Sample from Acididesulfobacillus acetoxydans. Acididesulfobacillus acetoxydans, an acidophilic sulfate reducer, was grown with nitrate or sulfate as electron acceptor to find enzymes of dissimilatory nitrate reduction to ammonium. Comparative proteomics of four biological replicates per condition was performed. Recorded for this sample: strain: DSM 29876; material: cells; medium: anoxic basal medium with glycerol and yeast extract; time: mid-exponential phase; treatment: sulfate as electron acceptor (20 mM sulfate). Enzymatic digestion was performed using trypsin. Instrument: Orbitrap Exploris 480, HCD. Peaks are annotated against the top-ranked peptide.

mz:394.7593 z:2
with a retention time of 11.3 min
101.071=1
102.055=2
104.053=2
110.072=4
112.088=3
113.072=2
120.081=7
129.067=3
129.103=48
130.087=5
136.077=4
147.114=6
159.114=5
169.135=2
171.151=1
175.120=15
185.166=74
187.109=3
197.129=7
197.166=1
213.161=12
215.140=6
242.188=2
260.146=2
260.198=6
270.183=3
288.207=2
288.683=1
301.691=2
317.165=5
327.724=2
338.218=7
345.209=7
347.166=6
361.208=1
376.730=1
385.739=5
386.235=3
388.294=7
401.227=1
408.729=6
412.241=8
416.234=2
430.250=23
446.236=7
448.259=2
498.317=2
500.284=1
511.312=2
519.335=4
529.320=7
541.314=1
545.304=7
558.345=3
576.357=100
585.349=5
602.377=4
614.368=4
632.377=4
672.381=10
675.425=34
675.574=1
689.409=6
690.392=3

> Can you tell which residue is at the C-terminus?
Lysine [K].

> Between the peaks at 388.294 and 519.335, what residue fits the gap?
Delta = 131.041; match: methionine (M) (residue mass 131.040).

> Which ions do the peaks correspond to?
- y1+, 147.114
- y2+, 260.198
- y3+, 388.294
- y4+, 519.335
- y5+, 576.357
- y5++, 288.683
- y6+, 675.425
- y6++, 338.218
- b2+, 213.161
- b3+, 270.183
- b4+, 401.227
- b5+, 529.320
- y1-H2O+, 129.103
- y1-NH3+, 130.087
- b5-H2O+, 511.312
- a2+, 185.166
- a3+, 242.188
- int(MK), 260.146
- int(GMK), 317.165
- int(VGMK), 416.234
- int(GMKL), 430.250
- immonium M, 104.053

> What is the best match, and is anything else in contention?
{"LVGMKLK": "almost certain, 99%"}

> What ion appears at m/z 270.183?
The peak at m/z 270.183 is the ion b3+, which here means the first 3 residues (LVG), charge 1+.

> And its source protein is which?
Nucleoside diphosphate kinase (ndk, A0A8S0X3A2), residues 32 to 38.

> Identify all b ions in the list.
b2, b3, b4 and b5.